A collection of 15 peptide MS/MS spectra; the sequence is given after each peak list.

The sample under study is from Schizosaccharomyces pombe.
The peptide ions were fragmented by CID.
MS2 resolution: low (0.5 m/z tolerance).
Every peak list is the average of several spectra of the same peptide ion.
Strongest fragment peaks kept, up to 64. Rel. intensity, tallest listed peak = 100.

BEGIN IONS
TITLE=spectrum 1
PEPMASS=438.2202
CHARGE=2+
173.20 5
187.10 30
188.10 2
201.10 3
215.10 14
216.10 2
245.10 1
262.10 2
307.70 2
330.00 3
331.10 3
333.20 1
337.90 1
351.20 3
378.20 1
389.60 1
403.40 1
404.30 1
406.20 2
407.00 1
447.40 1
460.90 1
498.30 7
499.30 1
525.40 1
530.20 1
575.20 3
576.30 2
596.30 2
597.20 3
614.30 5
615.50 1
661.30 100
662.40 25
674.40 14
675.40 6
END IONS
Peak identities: 187.10 a2, 215.10 b2, 331.10 y5++, 351.20 y3, 498.30 y4, 499.30 y4 iso1, 661.30 y5, 662.40 y5 iso1
Proposed peptides:
#1 TIYFGM[Oxidation]K 95%
PTMs: oxidation on M6
Chemical formula: C41H62N8O11S
Cleavages seen: 3 of 6
From protein: Uncharacterized protein C922.04 (SPAC922.04, Q9URX2)
Order taken from the database: T1-I2, G5-K7

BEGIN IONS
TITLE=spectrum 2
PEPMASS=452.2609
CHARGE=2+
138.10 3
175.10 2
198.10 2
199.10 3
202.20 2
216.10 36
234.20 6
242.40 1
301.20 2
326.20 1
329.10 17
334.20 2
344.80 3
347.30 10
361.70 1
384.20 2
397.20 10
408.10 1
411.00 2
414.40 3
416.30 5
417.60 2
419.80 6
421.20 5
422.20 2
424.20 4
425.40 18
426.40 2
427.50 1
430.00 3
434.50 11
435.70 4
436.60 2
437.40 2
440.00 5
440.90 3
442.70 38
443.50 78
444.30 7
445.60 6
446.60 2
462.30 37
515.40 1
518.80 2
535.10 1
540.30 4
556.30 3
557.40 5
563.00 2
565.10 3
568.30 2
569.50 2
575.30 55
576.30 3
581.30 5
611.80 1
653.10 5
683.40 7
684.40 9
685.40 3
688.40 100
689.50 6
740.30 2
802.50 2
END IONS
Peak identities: 199.10 b2-NH3, 216.10 b2, 234.20 y2, 329.10 b3, 344.80 y6++, 347.30 y3, 424.20 b4-H2O, 425.40 b4-NH3, 426.40 b4-NH3 iso1, 443.50 prec-H2O++, 462.30 y4, 540.30 b5-NH3, 575.30 y5, 576.30 y5 iso1, 688.40 y6, 689.50 y6 iso1, 802.50 y7
Proposed peptides:
#1 TNLLDISK 99%
PTMs: none
Chemical formula: C39H70N10O14
Cleavages seen: 6 of 7
From protein: Vacuolar transporter chaperone complex subunit 4 (vtc4, P78810)
Order taken from the database: S7-K8

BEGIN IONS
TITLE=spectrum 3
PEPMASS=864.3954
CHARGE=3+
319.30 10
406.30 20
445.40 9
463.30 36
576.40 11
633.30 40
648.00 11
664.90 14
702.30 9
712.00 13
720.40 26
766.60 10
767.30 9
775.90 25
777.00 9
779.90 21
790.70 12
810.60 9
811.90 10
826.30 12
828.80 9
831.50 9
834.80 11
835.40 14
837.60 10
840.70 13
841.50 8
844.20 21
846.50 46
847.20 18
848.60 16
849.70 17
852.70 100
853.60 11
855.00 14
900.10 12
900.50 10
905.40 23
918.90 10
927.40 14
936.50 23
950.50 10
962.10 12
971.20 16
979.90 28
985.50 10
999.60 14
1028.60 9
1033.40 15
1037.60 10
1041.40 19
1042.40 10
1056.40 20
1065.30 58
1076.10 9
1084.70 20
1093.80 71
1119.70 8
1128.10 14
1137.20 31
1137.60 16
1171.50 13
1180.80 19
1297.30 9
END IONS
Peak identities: 319.30 y3, 406.30 y4, 463.30 y5, 576.40 y6, 633.30 y7, 648.00 y15++, 712.00 y16++, 720.40 y8, 775.90 y18++, 779.90 b16++, 844.20 b18++, 848.60 y10, 849.70 y19++, 900.10 y20++, 905.40 y11, 936.50 b21++, 950.50 y21++, 971.20 b22-H2O++, 979.90 b22++, 999.60 b23-H2O++, 1033.40 y13, 1037.60 y23++, 1041.40 b11, 1042.40 b11 iso1, 1065.30 b24++, 1084.70 b25-H2O++, 1093.80 b25++, 1137.20 b26++, 1180.80 b27++ or y14
Proposed peptides:
#1 TGSSNASSTTFGAQNFGAGGASGIGSSGR 99%
PTMs: none
Chemical formula: C104H163N35O43
Cleavages seen: 16 of 28
From protein: SAGA complex/transcription factor TFIID complex subunit Taf10 (taf10, O60171)
Order taken from the database: T1-A6, G12-A13, N15-F16, G17-A18, G20-A21, S27-R29

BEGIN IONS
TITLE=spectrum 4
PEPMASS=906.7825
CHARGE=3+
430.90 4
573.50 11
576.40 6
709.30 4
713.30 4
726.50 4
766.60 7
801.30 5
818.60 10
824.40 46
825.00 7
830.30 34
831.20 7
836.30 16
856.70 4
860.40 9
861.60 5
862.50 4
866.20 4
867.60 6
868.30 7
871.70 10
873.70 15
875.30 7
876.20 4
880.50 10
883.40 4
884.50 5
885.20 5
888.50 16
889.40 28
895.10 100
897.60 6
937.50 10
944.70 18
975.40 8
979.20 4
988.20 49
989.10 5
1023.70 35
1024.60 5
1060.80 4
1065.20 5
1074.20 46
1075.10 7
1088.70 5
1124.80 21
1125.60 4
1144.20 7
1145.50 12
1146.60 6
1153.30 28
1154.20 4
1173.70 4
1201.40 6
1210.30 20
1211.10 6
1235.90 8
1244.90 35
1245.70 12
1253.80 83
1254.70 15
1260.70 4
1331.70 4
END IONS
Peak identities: 573.50 y10++, 576.40 y5, 713.30 y6, 766.60 y14++, 836.30 y25+++, 860.40 y7, 861.60 y7 iso1, 873.70 y16++, 884.50 b10-H2O, 944.70 y18++, 975.40 y8, 988.20 y19++, 1023.70 y20++, 1074.20 y21++, 1088.70 y9, 1124.80 y22++, 1145.50 y10, 1146.60 y10 iso1, 1153.30 y23++, 1210.30 y24++, 1253.80 y25++, 1260.70 y11, 1331.70 y12
Proposed peptides:
#1 VLSNGTTASAAVDSLADGIDFHSSINR 99%
PTMs: none
Chemical formula: C114H184N34O43
Cleavages seen: 18 of 26
From protein: Heat shock protein 70 homolog C57A7.12 (SPAC57A7.12, P87142)
Order taken from the database: V1-L2, V12-D13, S14-L15, S23-R27

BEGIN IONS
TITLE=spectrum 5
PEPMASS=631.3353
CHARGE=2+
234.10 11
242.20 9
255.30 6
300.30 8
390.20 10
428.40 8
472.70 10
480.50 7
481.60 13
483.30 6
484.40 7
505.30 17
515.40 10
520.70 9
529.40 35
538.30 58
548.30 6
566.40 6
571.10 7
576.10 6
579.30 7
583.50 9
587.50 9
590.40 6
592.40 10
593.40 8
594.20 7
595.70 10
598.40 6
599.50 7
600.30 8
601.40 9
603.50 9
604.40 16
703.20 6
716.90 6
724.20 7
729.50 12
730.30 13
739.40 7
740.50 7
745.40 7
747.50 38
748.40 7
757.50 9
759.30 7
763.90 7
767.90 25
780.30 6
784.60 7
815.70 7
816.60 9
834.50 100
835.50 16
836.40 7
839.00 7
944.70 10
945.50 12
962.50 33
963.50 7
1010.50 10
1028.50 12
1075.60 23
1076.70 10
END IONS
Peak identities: 234.10 y2, 300.30 b3, 390.20 y4, 428.40 b4, 505.30 y5, 515.40 b5, 529.40 y10-H2O++, 538.30 y10++, 729.50 y7-H2O or a7, 730.30 y7-NH3, 739.40 b7-H2O, 740.50 b7-NH3, 747.50 y7, 748.40 y7 iso1, 757.50 b7, 834.50 y8, 835.50 y8 iso1, 945.50 y9-NH3, 962.50 y9, 963.50 y9 iso1, 1010.50 b10-H2O, 1028.50 b10, 1075.60 y10, 1076.70 y10 iso1
Proposed peptides:
#1 SVLQSIEDGVSK 99%
PTMs: none
Chemical formula: C53H92N14O21
Cleavages seen: 7 of 11
From protein: mRNA-capping enzyme subunit alpha (ceg1, P40997)
Order taken from the database: S1-V2, I6-E7, G9-V10, S11-K12

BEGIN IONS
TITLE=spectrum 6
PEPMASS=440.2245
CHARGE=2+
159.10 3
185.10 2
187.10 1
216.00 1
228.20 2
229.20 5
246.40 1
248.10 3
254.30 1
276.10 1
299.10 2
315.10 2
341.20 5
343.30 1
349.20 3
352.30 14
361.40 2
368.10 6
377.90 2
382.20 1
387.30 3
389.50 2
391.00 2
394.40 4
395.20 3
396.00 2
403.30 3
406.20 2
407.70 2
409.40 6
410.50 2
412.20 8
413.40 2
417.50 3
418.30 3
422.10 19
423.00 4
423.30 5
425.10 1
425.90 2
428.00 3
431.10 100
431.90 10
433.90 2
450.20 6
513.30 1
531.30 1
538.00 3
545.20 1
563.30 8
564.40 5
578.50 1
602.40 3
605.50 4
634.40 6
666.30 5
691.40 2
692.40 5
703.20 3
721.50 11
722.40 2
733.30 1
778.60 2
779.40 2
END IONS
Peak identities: 159.10 b2, 299.10 b4-H2O, 349.20 y3, 352.30 y7-H2O++, 412.20 b5-H2O, 413.40 b5-H2O iso1, 431.10 prec-H2O++, 450.20 y4, 563.30 y5, 634.40 y6, 721.50 y7, 722.40 y7 iso1
Proposed peptides:
#1 TGSALTSDK 99%
PTMs: none
Chemical formula: C35H62N10O16
Cleavages seen: 5 of 8
From protein: Uncharacterized RNA-binding protein C126.11c (SPCC126.11c, O94403)
Order taken from the database: T1-G2, S7-K9

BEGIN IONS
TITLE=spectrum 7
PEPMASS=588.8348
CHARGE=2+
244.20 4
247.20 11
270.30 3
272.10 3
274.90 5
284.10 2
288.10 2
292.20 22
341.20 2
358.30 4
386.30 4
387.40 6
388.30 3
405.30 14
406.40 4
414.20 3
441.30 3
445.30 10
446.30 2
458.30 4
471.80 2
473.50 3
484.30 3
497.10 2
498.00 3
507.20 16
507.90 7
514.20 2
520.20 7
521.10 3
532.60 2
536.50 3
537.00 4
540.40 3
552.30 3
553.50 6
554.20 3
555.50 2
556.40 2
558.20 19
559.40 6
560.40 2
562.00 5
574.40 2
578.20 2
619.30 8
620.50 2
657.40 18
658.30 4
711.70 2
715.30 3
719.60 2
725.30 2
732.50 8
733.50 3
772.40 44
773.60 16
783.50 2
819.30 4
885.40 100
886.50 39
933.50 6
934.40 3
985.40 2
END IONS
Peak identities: 244.20 y2, 292.20 b2, 341.20 y3-NH3, 358.30 y3, 405.30 b3, 406.40 b3 iso1, 445.30 y4, 446.30 y4 iso1, 520.20 b4, 521.10 b4 iso1, 540.40 y5-H2O, 558.20 y5, 619.30 b5, 657.40 y6, 658.30 y6 iso1, 715.30 b6-NH3, 732.50 b6, 733.50 b6 iso1, 772.40 y7, 773.60 y7 iso1, 885.40 y8, 886.50 y8 iso1, 933.50 b8, 934.40 b8 iso1
Proposed peptides:
#1 YKIDVLSNPK 99%
PTMs: none
Chemical formula: C54H89N13O16
Cleavages seen: 7 of 9
From protein: Heat shock protein homolog pss1 (pss1, O59838)
Order taken from the database: Y1-K2, P9-K10

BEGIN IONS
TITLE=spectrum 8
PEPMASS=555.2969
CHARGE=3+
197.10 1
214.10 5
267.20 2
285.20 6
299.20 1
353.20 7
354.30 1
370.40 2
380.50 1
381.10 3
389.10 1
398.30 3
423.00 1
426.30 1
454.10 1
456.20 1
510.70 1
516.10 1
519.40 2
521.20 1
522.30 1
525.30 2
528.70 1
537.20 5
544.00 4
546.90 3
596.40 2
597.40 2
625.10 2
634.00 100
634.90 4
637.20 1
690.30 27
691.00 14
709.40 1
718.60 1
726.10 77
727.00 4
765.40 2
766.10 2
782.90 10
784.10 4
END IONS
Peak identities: 214.10 b2, 285.20 b3, 398.30 b4, 634.00 y11++, 690.30 y12++, 726.10 y13++, 782.90 y14++
Proposed peptides:
#1 VNALPEETTLAVNHR 99%
PTMs: none
Chemical formula: C71H118N22O24
Cleavages seen: 4 of 14
From protein: Uncharacterized carboxypeptidase C24C9.08 (SPAC24C9.08, O13968)
Order taken from the database: P5-R15

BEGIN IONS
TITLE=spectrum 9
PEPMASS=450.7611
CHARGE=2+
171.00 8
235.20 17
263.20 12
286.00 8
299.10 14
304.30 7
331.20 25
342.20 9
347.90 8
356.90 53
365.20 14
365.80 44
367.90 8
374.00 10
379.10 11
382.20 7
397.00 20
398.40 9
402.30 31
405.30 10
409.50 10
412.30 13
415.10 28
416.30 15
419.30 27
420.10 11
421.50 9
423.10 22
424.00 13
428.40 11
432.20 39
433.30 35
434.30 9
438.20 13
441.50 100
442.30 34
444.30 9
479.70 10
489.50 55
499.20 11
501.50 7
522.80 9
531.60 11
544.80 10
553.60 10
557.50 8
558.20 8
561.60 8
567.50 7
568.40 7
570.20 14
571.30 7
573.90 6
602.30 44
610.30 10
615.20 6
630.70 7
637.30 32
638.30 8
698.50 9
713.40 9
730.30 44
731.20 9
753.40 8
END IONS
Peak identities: 171.00 b2, 299.10 b3, 331.20 y3, 365.80 y7++, 402.30 y4, 412.30 b4, 441.50 prec-H2O++, 489.50 y5, 499.20 b5, 570.20 b6, 602.30 y6, 713.40 y7-NH3, 730.30 y7, 731.20 y7 iso1
Proposed peptides:
#1 VAQLSAPSK 99%
PTMs: none
Chemical formula: C39H69N11O13
Cleavages seen: 5 of 8
From protein: Uncharacterized RING finger protein P8B7.23 (SPBP8B7.23, O94271)
Order taken from the database: V1-A2, P7-K9

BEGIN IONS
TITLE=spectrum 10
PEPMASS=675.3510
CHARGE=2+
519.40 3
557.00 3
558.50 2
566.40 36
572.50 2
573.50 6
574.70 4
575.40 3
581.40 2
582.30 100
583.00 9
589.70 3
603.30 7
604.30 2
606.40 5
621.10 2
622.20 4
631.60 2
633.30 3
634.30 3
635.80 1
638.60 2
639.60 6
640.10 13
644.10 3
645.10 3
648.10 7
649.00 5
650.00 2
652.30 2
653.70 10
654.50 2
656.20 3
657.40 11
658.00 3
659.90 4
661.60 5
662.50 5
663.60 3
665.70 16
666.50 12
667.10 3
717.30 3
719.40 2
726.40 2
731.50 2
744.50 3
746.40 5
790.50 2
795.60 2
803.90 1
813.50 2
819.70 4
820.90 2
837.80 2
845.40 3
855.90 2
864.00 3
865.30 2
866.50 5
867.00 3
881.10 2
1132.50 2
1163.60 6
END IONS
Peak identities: 519.40 y4, 582.30 y10++, 606.40 y5, 719.40 y6, 744.50 b7, 866.50 y7, 1163.60 y10
Proposed peptides:
#1 SVPSIFLSDEQK 90%
PTMs: none
Chemical formula: C60H96N14O21
Cleavages seen: 5 of 11
From protein: ATP-dependent DNA helicase pfh1 (pfh1, Q9UUA2)
Order taken from the database: S1-V2, P3-I5, D9-K12

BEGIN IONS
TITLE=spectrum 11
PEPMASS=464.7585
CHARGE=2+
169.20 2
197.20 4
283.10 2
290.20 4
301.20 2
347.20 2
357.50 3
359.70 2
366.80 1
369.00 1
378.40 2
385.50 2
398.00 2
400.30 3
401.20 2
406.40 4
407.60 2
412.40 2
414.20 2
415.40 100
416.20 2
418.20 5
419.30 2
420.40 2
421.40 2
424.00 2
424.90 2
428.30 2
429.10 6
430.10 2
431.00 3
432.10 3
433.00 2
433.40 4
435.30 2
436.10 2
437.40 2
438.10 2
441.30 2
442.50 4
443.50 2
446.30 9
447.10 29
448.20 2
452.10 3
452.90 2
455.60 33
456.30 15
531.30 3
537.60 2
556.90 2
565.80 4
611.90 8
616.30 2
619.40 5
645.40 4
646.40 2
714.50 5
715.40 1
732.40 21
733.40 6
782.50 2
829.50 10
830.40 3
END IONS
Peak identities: 197.20 b2, 347.20 y3, 400.30 y4-H2O, 415.40 y8++, 418.20 y4, 455.60 prec-H2O++, 531.30 y5, 645.40 y6, 646.40 y6 iso1, 714.50 y7-H2O, 732.40 y7, 733.40 y7 iso1, 829.50 y8, 830.40 y8 iso1
Proposed peptides:
#1 VPSNIAAEK 99%
PTMs: none
Chemical formula: C40H69N11O14
Cleavages seen: 6 of 8
From protein: RNA polymerase-associated protein C651.09c (SPBC651.09c, O94667)
Order taken from the database: A7-K9

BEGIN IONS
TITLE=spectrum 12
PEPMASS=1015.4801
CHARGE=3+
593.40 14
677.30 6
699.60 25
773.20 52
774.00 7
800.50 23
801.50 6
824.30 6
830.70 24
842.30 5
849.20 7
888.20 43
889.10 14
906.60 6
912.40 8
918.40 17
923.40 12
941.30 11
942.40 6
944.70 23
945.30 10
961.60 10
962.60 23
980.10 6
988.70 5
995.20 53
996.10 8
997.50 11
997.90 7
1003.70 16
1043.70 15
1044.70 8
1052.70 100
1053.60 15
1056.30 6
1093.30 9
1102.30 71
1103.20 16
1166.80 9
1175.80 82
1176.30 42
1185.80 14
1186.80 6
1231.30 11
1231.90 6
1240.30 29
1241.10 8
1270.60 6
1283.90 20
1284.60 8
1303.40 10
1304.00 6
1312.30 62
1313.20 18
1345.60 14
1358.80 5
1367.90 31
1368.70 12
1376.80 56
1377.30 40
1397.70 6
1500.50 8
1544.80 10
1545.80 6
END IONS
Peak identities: 593.40 y11++, 677.30 b6-H2O, 699.60 y13++, 773.20 y14++, 800.50 y7, 801.50 y7 iso1, 830.70 y15++, 842.30 b7, 888.20 y16++, 918.40 y25+++, 923.40 b8-H2O, 941.30 b8, 942.40 b8 iso1, 944.70 y17++, 995.20 y18++, 1043.70 y19-H2O++, 1052.70 y19++, 1056.30 b9, 1093.30 y20-H2O++, 1102.30 y20++, 1166.80 y21-H2O++, 1175.80 y21++, 1185.80 y11, 1186.80 y11 iso1, 1231.30 y22-H2O++, 1240.30 y22++, 1270.60 b11, 1283.90 y23++, 1312.30 y24++, 1376.80 y25++, 1397.70 y13, 1500.50 b13, 1544.80 y14, 1545.80 y14 iso1
Proposed peptides:
#1 YEEGSEFVDTLDDFPDSGLKPLSENLK 99%
PTMs: none
Chemical formula: C135H202N30O50
Cleavages seen: 15 of 26
From protein: Uncharacterized GTP-binding protein C428.15 (SPBC428.15, O94362)
Order taken from the database: Y1-E2, P15-D16, S17-K20, P21-K27

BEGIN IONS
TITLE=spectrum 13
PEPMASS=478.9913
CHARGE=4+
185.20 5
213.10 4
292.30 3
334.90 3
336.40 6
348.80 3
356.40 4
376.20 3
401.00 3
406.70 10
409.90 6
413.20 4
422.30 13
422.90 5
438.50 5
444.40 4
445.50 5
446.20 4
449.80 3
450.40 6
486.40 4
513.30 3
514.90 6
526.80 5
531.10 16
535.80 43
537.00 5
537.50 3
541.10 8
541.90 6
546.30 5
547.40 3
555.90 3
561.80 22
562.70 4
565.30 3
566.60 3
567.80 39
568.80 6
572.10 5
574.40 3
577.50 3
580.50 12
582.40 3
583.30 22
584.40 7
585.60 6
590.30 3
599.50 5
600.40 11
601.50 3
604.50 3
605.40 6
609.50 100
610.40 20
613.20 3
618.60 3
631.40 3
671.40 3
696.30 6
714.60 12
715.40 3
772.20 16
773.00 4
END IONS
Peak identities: 185.20 a2, 213.10 b2, 406.70 y10+++, 422.30 b8++ or y3-H2O, 486.40 b5, 535.80 y9++, 561.80 y15-H2O+++, 567.80 y15+++, 583.30 b6, 584.40 b6 iso1, 600.40 y10-H2O++, 609.50 y10++, 696.30 b7, 714.60 y12++, 772.20 y13++
Proposed peptides:
#1 VLGTDPLM[Oxidation]IDSAEDRHK 90%
PTMs: oxidation on M8
Chemical formula: C80H133N23O29S
Cleavages seen: 6 of 16
From protein: Carbamoyl phosphate synthase arginine-specific large chain, mitochondrial (arg4, O94313)
Order taken from the database: V1-L2, G3-T4, I9-K17

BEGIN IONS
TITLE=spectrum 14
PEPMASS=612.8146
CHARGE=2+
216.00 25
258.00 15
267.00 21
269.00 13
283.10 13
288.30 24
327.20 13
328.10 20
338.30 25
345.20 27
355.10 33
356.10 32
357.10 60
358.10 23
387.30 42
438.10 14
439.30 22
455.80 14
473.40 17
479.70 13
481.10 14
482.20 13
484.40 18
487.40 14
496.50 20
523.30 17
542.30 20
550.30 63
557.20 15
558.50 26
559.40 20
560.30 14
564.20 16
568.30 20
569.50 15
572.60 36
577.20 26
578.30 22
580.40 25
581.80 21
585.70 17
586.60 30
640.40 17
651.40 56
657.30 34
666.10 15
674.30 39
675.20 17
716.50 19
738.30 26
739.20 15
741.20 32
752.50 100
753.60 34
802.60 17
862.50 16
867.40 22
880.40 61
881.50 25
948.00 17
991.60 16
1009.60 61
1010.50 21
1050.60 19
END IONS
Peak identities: 216.00 b2, 288.30 y2, 327.20 b3-H2O, 328.10 b3-NH3, 345.20 b3, 387.30 y3, 550.30 y4, 557.20 b5-NH3, 651.40 y5, 657.30 b6-H2O, 752.50 y6, 753.60 y6 iso1, 862.50 y7-H2O, 880.40 y7, 881.50 y7 iso1, 1009.60 y8, 1010.50 y8 iso1, 1050.60 b9
Proposed peptides:
#1 TNEQTTYVLR 99%
PTMs: none
Chemical formula: C52H85N15O19
Cleavages seen: 8 of 9
From protein: Protein cft1 (cft1, O74733)
Order taken from the database: T1-N2

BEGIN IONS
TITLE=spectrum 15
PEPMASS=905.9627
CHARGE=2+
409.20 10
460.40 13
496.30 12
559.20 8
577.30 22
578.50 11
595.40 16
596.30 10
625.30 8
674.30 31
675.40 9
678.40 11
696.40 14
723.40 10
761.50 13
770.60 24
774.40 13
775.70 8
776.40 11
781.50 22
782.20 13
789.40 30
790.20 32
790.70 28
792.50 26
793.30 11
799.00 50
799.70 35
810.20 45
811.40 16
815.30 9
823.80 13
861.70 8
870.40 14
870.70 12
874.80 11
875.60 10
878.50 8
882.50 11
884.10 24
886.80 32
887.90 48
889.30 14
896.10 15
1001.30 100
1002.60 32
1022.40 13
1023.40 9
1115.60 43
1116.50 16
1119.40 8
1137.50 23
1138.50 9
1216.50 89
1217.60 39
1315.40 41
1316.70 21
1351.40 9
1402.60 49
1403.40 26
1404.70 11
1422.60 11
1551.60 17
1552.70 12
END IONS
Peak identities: 409.20 b4, 460.40 y4, 496.30 b5, 577.30 b6-H2O, 595.40 b6, 674.30 y6, 675.40 y6 iso1, 678.40 b7-H2O, 696.40 b7, 770.60 y14++, 776.40 b15++, 789.40 y7, 799.00 y15++, 810.20 b8, 889.30 b9-H2O, 1001.30 y9, 1022.40 b10, 1023.40 b10 iso1, 1115.60 y10, 1116.50 y10 iso1, 1119.40 b11-H2O, 1137.50 b11, 1138.50 b11 iso1, 1216.50 y11, 1217.60 y11 iso1, 1315.40 y12, 1351.40 b13, 1402.60 y13, 1403.40 y13 iso1, 1404.70 b14-H2O, 1422.60 b14, 1551.60 b15, 1552.70 b15 iso1
Proposed peptides:
#1 TIGHSVTNPDDTIAELK 99%
PTMs: none
Chemical formula: C77H127N21O29
Cleavages seen: 12 of 16
From protein: Phosphomannomutase (pmm1, Q9UTJ2)
Order taken from the database: T1-I2, P9-D10, T12-I13, L16-K17